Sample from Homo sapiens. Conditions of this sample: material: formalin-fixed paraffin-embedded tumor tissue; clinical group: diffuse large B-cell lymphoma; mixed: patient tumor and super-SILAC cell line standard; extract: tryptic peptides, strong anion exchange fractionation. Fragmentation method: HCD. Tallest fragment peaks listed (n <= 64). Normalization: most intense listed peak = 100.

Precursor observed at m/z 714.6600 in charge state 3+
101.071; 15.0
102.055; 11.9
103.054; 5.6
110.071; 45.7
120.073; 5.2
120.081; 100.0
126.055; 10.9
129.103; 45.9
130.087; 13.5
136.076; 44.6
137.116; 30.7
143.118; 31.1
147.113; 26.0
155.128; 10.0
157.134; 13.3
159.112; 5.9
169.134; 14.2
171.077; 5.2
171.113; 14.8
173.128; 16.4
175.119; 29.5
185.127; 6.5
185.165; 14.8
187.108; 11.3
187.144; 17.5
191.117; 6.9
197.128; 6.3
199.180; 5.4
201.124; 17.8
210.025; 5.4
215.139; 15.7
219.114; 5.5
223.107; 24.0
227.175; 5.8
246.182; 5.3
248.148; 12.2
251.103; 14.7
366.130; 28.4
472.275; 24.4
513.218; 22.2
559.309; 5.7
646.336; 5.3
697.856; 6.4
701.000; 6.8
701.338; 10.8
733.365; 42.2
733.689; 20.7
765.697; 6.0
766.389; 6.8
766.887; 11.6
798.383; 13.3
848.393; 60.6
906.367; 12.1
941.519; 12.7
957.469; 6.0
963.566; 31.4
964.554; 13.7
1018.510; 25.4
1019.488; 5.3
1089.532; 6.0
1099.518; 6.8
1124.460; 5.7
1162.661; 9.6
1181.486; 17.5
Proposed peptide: FAMM[+15.9949]HGGTGFAGIDSSSPEVK (prob. 50%); alternatively FAM[+15.9949]MHGGTGFAGIDSSSPEVK (prob. 45%)
Positional isomers that this scan does not fully resolve.
From protein: Poly(rC)-binding protein 1 (PCBP1, Q15365)
Location: 248-268
Species: Homo sapiens
Precursor neutral mass: 2140.958 Da
Fragment assignments, taking the likeliest candidate: y1+ (147.11) | y2+ (246.18) | y4+ (472.28) | y5+ (559.31) | y6+ (646.34) | y7+ (733.37) | y8+ (848.39) | y10+ (1018.51) | y11+ (1089.53) | y14++ (697.86) | b2+ (219.11) | b9+ (906.37) | b11+ (1124.46) | b12+ (1181.49) | y1-H2O+ (129.10) | y1-NH3+ (130.09) | a2+ (191.12) | imm E (102.06) | imm H (110.07) | imm F (120.08)